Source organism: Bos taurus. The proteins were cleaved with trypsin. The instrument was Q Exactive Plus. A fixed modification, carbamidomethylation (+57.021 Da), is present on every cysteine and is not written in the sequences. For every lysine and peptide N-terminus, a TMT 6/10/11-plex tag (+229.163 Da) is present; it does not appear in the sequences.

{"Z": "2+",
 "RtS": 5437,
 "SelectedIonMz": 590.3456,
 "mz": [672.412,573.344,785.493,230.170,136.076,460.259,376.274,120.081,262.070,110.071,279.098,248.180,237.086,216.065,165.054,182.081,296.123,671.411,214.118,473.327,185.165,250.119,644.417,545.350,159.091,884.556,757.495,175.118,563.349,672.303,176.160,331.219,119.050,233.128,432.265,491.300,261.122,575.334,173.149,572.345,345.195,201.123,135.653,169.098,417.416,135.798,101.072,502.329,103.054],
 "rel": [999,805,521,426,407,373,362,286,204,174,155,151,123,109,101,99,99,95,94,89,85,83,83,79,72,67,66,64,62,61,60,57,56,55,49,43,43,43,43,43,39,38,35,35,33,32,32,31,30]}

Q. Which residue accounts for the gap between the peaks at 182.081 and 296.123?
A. The difference is 114.042, which corresponds to asparagine (N), residue mass 114.043.

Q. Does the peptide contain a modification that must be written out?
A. The answer is no.

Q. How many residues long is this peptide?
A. The peptide is 8 residues long.

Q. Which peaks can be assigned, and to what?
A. {"y1": 182.081, "y2": 296.123, "b1": 331.219, "b2": 460.259, "b3": 573.344, "b4": 672.412, "b5": 785.493, "b6": 884.556, "y2-NH3": 279.098, "a2": 432.265, "a3": 545.350, "a4": 644.417, "a5": 757.495, "int. VN": 214.118, "Imm-Y": 136.076, "whole tag": 230.170}

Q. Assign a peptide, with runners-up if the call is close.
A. TELVLVNY (very strong, 99%)